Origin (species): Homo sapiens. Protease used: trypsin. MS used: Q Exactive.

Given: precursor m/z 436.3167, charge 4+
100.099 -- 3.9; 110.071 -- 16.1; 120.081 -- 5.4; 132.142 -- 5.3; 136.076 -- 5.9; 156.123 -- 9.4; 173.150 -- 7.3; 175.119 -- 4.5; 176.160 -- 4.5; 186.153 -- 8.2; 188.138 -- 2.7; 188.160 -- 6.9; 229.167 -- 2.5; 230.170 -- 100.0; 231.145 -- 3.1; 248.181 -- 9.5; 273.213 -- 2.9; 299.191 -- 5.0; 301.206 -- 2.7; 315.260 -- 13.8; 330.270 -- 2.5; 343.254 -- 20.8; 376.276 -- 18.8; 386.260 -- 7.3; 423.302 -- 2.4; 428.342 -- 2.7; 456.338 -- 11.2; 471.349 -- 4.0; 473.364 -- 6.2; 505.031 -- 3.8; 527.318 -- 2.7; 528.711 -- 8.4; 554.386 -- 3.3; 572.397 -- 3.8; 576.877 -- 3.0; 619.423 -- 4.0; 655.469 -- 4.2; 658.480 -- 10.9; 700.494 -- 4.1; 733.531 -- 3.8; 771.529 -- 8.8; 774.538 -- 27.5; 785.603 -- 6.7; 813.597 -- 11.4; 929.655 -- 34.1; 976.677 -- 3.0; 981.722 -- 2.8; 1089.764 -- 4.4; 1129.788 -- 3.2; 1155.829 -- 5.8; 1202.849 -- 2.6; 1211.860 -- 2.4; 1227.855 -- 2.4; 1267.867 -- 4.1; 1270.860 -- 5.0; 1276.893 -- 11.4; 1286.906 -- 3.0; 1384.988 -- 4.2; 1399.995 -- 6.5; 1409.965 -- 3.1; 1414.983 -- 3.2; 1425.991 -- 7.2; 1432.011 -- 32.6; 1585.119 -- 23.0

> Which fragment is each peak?
376.276 y1+ +K[+229.1629], 733.531 y2+ +K[+229.1629], 929.655 y4+ +PV, 1286.906 y5+ +K[+229.1629], 1399.995 y6+ +L, 343.254 b1+ +[+229.1629]-I, 456.338 b2+ +L, 813.597 b3+ +K[+229.1629], 315.260 a1+, 428.342 a2+, 785.603 a3+, 554.386 internal K[+229.1629]PV, 230.170 intact tag

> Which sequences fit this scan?
[+229.1629]-ILK[+229.1629]PVK[+229.1629]K[+229.1629]
Est. probability: 0.98

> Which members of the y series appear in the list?
y1, y2, y4, y5 and y6.

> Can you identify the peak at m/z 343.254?
The m/z 343.254 peak is b1+, meaning the first residue (I), charge 1+.

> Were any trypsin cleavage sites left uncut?
1 found, after K6.

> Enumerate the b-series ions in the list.
b1, b2 and b3.